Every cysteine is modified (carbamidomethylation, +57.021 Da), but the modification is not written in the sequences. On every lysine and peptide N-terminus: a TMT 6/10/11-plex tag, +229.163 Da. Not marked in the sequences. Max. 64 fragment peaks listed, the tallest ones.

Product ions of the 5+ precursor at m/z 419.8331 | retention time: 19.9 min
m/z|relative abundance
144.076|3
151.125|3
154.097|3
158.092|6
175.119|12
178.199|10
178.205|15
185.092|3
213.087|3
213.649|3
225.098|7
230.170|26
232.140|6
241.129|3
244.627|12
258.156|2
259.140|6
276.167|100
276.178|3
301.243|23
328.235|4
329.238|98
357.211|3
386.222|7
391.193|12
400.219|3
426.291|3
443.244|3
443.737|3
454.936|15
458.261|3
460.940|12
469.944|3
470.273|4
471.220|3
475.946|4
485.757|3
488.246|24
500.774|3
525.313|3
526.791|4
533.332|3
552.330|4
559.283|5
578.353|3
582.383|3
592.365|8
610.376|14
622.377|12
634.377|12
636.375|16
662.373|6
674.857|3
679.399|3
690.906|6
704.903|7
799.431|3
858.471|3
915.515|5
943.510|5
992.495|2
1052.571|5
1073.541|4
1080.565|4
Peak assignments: 158.092 [y_1-NH3] | 175.119 [y_1] | 185.092 [int(PS)] | 213.087 [int(PD)] | 225.098 [int(SH)] | 230.170 [tag ion] | 244.627 [y_4²⁺] | 258.156 [y_2-H2O] | 259.140 [y_2-NH3] | 276.167 [y_2] | 301.243 [a_1] | 329.238 [b_1] | 391.193 [y_3] | 426.291 [b_2] | 470.273 [b_11³⁺] | 471.220 [y_4-NH3] | 488.246 [y_4] | 552.330 [b_8²⁺] | 559.283 [y_5] | 582.383 [a_4] | 592.365 [b_4-H2O] | 610.376 [b_4] | 636.375 [b_10²⁺] | 674.857 [y_12²⁺] | 704.903 [b_11²⁺] | 992.495 [y_9]
Peptide call: VPPSHTVRPAHQAPDTR
P(correct): 99%
Theoretical neutral mass: 2094.1286 Da; Error: +0.3 ppm; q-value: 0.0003; Neutral mass: 2094.129 Da; Order not shown by the fragments: P3-S4, T6-R8, P9-A10

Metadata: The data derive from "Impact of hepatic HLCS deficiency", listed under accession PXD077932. The specimen is from Mus musculus. Recorded for this sample: run type: fraction series; material: liver; genotype: Hlcs floxed; time: 24 h fasted; tmt mix: eGFP-injected control and iCre-injected Hlcs liver knockout; fraction: 17. The peptides result from digestion with trypsin. Acquisition: HCD on Orbitrap Fusion Lumos.